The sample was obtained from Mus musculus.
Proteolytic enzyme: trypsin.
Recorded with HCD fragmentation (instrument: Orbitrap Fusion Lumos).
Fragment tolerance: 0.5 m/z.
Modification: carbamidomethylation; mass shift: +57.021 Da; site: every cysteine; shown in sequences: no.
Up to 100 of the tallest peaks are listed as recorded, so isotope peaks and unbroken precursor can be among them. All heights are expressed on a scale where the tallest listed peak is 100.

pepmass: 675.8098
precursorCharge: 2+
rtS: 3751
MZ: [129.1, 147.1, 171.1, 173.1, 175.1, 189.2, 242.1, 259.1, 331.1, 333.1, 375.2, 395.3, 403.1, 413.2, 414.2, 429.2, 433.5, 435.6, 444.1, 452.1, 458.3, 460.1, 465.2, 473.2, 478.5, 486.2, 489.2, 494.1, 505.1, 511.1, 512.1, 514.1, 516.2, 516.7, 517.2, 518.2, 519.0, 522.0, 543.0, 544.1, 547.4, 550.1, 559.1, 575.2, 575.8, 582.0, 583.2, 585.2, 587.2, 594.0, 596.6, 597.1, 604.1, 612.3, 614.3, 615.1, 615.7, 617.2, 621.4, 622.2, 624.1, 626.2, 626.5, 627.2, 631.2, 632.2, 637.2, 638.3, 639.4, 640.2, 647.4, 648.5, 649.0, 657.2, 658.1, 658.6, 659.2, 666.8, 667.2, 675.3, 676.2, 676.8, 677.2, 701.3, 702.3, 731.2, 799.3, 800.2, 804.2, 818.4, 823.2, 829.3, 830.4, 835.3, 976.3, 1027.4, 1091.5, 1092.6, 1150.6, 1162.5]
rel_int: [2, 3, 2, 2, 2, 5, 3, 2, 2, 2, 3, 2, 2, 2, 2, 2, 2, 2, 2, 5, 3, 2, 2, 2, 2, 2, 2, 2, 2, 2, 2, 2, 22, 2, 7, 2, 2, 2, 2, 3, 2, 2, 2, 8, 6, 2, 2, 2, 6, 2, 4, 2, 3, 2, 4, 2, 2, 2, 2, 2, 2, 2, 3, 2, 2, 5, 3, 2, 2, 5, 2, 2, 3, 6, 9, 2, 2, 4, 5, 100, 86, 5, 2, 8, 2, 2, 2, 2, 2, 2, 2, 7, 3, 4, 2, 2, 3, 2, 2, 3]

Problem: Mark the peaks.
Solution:
175.1 → y1
516.2 → y4
587.2 → y5
701.3 → y6
829.3 → y7
976.3 → y8
1091.5 → y9
1162.5 → y10
582.0 → y10(2+)
189.2 → b2
375.2 → b4
522.0 → b5
835.3 → b8
171.1 → b2-H2O
242.1 → b3-H2O
505.1 → b5-NH3
632.2 → b6-H2O
818.4 → b8-NH3
494.1 → a5
666.8 → parent-H2O(2+)
702.3 → y6 isotope
830.4 → y7 isotope

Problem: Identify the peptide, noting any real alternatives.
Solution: TSADFQNAPPM(+15.99)R
Reliability: 99%
Next best: none

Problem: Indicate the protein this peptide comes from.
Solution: Calcium-activated chloride channel regulator 3A-1 (Clca3a1, Q9QX15), residues 278 to 289.

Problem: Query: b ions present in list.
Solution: b2, b4, b5 and b8.

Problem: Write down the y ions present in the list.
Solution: y1, y4, y5, y6, y7, y8, y9 and y10.